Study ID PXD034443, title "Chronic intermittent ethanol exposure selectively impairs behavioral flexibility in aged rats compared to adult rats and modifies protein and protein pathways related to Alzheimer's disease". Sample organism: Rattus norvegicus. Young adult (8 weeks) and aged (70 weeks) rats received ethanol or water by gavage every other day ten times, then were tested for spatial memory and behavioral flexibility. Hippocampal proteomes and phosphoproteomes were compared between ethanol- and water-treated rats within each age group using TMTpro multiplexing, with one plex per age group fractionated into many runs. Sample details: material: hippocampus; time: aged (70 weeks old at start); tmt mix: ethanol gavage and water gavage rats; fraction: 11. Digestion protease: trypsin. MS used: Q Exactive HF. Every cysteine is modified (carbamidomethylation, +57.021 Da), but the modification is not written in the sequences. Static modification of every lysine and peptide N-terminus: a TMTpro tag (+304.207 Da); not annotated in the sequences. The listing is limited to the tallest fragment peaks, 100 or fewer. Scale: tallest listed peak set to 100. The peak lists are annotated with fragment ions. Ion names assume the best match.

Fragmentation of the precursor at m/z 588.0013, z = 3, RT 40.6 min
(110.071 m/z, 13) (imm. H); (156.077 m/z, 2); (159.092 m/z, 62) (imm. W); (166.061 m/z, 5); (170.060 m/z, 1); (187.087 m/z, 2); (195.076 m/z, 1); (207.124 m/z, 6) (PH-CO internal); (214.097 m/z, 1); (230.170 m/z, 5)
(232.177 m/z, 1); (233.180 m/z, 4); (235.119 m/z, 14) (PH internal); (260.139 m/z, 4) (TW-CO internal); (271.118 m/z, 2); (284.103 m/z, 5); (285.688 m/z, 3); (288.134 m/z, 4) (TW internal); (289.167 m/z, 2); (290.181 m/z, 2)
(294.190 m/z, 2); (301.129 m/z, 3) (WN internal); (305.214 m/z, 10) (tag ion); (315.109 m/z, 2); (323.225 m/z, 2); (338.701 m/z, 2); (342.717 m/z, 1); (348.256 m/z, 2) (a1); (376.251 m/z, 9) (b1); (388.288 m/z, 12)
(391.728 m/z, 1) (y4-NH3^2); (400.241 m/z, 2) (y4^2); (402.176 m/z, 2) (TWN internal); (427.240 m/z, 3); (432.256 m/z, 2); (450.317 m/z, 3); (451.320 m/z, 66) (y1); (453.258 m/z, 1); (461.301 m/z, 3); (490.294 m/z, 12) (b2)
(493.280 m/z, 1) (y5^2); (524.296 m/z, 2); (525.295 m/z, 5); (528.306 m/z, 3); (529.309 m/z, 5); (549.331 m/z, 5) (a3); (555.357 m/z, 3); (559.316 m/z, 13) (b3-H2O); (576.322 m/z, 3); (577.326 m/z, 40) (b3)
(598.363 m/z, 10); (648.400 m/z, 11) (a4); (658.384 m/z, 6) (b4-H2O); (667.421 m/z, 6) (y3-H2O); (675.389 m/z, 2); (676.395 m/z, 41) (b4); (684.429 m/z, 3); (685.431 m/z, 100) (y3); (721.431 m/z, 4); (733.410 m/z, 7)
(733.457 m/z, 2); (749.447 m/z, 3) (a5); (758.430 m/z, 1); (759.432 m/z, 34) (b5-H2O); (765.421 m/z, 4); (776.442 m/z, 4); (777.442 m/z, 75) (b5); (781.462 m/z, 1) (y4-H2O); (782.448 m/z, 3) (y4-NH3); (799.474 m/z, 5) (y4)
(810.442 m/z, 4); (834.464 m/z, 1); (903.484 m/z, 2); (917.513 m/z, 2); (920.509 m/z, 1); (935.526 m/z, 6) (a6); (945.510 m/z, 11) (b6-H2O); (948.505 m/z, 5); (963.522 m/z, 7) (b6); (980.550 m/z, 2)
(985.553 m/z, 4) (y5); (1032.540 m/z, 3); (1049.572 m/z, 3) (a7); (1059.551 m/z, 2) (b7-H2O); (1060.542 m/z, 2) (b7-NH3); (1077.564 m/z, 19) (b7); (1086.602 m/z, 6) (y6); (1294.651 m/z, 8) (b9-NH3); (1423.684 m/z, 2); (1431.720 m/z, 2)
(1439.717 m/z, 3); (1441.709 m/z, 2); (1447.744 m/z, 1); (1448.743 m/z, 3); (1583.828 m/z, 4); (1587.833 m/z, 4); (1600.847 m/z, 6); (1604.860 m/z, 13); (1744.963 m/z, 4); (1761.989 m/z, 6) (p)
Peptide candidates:
1. ANSVTWNPHK (0.99)
PTMs: only the fixed ones
Chemical formula: C67[13C]14H126N18[15N]4O21
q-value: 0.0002
Order taken from the database: P8-H9